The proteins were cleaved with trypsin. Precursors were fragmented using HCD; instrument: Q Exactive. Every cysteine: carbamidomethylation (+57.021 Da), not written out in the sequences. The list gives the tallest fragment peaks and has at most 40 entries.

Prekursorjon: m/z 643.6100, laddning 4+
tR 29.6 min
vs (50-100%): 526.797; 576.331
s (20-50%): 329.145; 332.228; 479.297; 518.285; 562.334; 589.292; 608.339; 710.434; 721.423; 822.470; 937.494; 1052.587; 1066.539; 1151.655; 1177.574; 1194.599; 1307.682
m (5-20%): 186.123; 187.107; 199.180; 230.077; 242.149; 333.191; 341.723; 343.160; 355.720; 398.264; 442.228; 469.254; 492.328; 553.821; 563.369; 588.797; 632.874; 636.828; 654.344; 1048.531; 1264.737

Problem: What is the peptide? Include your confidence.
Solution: KLLHAFINDVILQEDTIEFGKK [high, 99%]

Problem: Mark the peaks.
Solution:
mz,ion
526.797,b9(2+)
576.331,b10(2+)
1066.539,y9
479.297,y4
608.339,y5
1052.587,b9
1151.655,b10
937.494,y8
822.470,y7
1177.574,y10-17
589.292,y10-17(2+)
1194.599,y10
329.145,NDV internal
1307.682,y11
518.285,b9-17(2+)
710.434,b6
721.423,y6
332.228,y3
242.149,LQ internal
492.328,b4
186.123,GK internal
230.077,ND internal
588.797,y10-18(2+)
563.369,b5
632.874,b11(2+)
654.344,y11(2+)
355.720,b6(2+)
343.160,IND internal
442.228,INDV internal
1048.531,y9-18
469.254,y8(2+)
1264.737,b11
333.191,FGK internal

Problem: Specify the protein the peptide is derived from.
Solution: Copper amine oxidase-like domain-containing protein (Cthe_1912, A3DGQ2, Acetivibrio thermocellus), residues 232 to 253.

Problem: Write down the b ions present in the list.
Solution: b4, b5, b6, b9, b10 and b11.

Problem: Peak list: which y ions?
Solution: y3, y4, y5, y6, y7, y8, y9, y10 and y11.